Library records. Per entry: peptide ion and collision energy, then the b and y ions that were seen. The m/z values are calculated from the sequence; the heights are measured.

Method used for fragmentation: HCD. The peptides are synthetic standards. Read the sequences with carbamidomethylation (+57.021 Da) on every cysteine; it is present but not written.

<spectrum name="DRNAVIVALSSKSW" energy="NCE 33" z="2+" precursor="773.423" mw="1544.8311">
<mz>205.097 272.135 292.129 384.722 386.178 420.240 457.215 476.782 507.256 520.298 556.284 594.288 627.862 669.368 671.378 707.372 715.909 768.436 778.409 839.473 877.478 952.557 990.562 1039.589 1126.621 1254.716</mz>
<I>0.23 0.05 0.39 0.34 0.05 0.58 0.07 0.07 0.21 0.06 0.36 0.22 0.03 0.71 1.00 0.08 0.08 0.70 0.14 0.92 0.06 0.69 0.03 0.47 0.50 0.17</I>
<ann>"y1" "b2" "y2" "b7++" "b3" "b8++" "b4" "b9++" "y4" "b10++" "b5" "y5" "b12++" "b6" "b13++" "y6" "y13++" "b7" "y7" "b8" "y8" "b9" "y9" "b10" "b11" "b12"</ann>
</spectrum>

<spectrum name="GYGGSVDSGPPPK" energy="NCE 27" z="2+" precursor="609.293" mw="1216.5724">
<mz>147.113 221.092 244.166 278.114 335.135 341.218 398.714 422.167 438.271 442.230 470.740 495.293 499.251 521.235 580.783 582.325 636.262 697.352 723.294 780.316 796.420 877.369 883.452 940.473 974.421 997.495 1071.474</mz>
<I>0.01 0.31 0.08 0.13 0.06 0.09 0.01 0.05 0.11 0.03 0.02 0.09 0.11 0.03 0.07 0.16 0.01 0.45 0.01 0.01 0.26 0.01 0.19 0.22 0.02 1.00 0.01</I>
<ann>"y1" "b2" "y2" "b3" "b4" "y3" "y8++" "b5" "y4" "y9++" "y10++" "y5" "y11++" "b6" "y12++" "y6" "b7" "y7" "b8" "b9" "y8" "b10" "y9" "y10" "b11" "y11" "b12"</ann>
</spectrum>

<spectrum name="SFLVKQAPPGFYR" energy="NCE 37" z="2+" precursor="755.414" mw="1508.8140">
<mz>175.119 235.108 338.182 348.192 368.692 447.260 485.251 532.288 542.272 639.325 703.414 736.378 774.451 807.415 935.473 1063.568 1162.637 1275.721</mz>
<I>0.14 0.97 0.05 0.65 0.04 0.05 0.01 0.07 0.04 0.15 0.06 1.00 0.05 0.64 0.70 0.63 0.20 0.05</I>
<ann>"y1" "b2" "y2" "b3" "y6++" "b4" "y3" "y9++" "y4" "y5" "b6" "y6" "b7" "y7" "y8" "y9" "y10" "y11"</ann>
</spectrum>

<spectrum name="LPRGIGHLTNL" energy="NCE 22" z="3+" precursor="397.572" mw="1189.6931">
<mz>132.102 246.145 347.193 366.219 422.761 460.277 473.285 530.307 537.351 539.312 594.372 731.431 844.515</mz>
<I>0.11 0.01 0.01 0.10 0.13 0.01 0.16 1.00 0.01 0.09 0.01 0.05 0.01</I>
<ann>"y1" "y2" "y3" "b7++" "b8++" "y4" "b9++" "b10++" "b5" "y10++" "b6" "b7" "b8"</ann>
</spectrum>

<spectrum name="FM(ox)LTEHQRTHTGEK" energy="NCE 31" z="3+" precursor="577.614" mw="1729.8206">
<mz>147.113 295.111 333.177 408.195 414.720 434.225 478.749 547.279 571.283 611.800 662.324 672.331 718.866 728.344 792.383 792.865 828.432 956.491</mz>
<I>0.06 0.15 0.03 0.02 0.01 0.04 0.02 0.10 0.02 0.09 0.36 0.01 1.00 0.01 0.21 0.19 0.02 0.02</I>
<ann>"y1" "b2" "y3" "b3" "y7++" "y4" "y8++" "y9++" "y5" "y10++" "y11++" "y6" "y12++" "b12++" "y13++" "b13++" "y7" "y8"</ann>
</spectrum>

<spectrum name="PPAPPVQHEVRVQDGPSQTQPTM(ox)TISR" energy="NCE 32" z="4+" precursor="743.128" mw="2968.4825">
<mz>175.119 195.113 262.151 266.150 363.203 375.235 411.213 412.724 476.283 477.246 536.615 559.324 568.965 597.976 604.830 623.318 640.662 674.345 687.382 718.394 724.366 775.907 804.418 821.419 824.441 896.460 902.121 932.464 949.477 953.484 960.490 1011.014 1050.525 1075.043</mz>
<I>0.05 0.04 0.07 0.13 0.06 0.03 0.44 0.03 0.09 0.04 0.10 0.09 0.05 0.20 0.03 0.08 0.09 0.16 0.06 0.10 0.10 0.24 0.39 1.00 0.03 0.23 0.03 0.06 0.12 0.05 0.22 0.08 0.08 0.13</I>
<ann>"y1" "b2" "y2" "b3" "b4" "y3" "y7++" "b8++" "y4" "b9++" "b15+++" "b6" "b16+++" "b17+++" "b11++" "y5" "b18+++" "b19+++" "b7" "b13++" "y6" "b14++" "b15++" "y7" "b8" "b17++" "y24+++" "b26+++" "y8" "b9" "b18++" "b19++" "y9" "b20++"</ann>
</spectrum>

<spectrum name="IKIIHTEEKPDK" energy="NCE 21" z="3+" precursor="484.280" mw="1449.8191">
<mz>147.113 242.186 303.210 353.734 355.270 359.193 423.714 492.243 548.785 605.327 652.864 669.375 846.420</mz>
<I>0.06 0.13 0.03 0.03 0.02 0.02 0.09 0.08 0.09 1.00 0.11 0.27 0.04</I>
<ann>"y1" "b2" "b5++" "b6++" "b3" "y3" "y7++" "y8++" "y9++" "y10++" "b11++" "y11++" "y7"</ann>
</spectrum>